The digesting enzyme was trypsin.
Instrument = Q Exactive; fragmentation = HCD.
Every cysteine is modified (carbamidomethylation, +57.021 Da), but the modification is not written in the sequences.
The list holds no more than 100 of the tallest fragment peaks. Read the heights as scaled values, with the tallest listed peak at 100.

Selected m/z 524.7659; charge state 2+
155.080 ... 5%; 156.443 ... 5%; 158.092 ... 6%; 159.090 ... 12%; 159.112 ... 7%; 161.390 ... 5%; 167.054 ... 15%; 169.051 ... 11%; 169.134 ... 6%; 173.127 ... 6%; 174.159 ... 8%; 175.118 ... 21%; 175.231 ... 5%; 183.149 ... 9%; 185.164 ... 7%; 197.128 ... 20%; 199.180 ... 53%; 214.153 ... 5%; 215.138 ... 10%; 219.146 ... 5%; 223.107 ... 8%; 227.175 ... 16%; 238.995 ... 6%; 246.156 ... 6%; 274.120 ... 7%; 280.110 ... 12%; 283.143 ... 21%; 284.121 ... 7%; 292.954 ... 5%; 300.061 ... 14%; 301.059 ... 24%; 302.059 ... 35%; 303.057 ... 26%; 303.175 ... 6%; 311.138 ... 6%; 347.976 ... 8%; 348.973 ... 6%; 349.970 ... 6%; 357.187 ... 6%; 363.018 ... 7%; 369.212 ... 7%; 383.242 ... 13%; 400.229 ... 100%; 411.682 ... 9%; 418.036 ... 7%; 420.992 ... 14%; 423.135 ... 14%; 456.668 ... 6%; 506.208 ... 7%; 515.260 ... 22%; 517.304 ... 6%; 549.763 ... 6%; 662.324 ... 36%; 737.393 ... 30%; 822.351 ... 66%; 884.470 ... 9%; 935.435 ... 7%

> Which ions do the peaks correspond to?
175.118 [y1 +R], 303.175 [y3 +AG], 400.229 [y4 +P], 515.260 [y5 +D], 662.324 [y6 +F], 822.351 [y7 +C], 411.682 [y7(2+)], 935.435 [y8 +L], 227.175 [b2 +LL], 158.092 [y1-NH3], 199.180 [a2], 274.120 [int LC], 284.121 [int DPA]

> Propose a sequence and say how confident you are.
#1 LLCFDPAGR | 0.99

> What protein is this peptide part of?
cyclin-dependent kinase (LOC104248916, A0A1U7YKC6, Nicotiana sylvestris), residues 392 to 400 (shared; other genes: 2).

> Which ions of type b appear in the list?
b2.

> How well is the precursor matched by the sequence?
The theoretical value, m/z 524.7659, yields a relative error of +0.1 ppm.

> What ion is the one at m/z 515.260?
Assignment for m/z 515.260: y5, i.e. the last 5 residues (DPAGR), charge 1+.